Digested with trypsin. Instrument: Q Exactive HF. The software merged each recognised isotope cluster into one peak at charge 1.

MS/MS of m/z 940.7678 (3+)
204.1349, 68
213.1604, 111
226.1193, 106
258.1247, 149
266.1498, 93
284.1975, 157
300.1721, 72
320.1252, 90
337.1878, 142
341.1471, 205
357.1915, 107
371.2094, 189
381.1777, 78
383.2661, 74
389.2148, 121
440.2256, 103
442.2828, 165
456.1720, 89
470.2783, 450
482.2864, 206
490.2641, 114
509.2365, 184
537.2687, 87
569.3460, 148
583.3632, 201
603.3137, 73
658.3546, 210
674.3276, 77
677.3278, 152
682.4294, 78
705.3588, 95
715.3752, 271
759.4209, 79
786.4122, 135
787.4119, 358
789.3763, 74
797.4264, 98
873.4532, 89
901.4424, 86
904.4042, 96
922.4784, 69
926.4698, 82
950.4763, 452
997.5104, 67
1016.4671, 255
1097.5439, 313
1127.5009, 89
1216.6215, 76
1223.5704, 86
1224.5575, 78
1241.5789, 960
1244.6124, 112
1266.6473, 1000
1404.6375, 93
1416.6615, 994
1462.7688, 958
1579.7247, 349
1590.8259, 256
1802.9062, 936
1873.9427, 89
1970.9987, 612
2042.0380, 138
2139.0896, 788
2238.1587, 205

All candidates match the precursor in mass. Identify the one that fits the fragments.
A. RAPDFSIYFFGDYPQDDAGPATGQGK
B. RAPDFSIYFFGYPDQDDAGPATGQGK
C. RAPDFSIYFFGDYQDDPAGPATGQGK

Pick A, RAPDFSIYFFGDYPQDDAGPATGQGK.

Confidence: 0.99
Ions assigned: y2 204.13, int(AGP) 226.12, int(FGD) 320.13, int(PQD) 341.15, y4 389.21, b4 440.23, int(PQDD) 456.17, y5 490.26, y7 658.35, b6 674.33, y8 715.38, a7 759.42, y9 786.41, b7 787.41, y10 901.44, a8 922.48, b8 950.48, y11 1016.47, b9 1097.54, y12-NH3 1127.50, a10 1216.62, y13-H2O 1223.57, y13-NH3 1224.56, y13 1241.58, b10 1244.61, y14 1404.64, b12 1416.66, b13 1579.72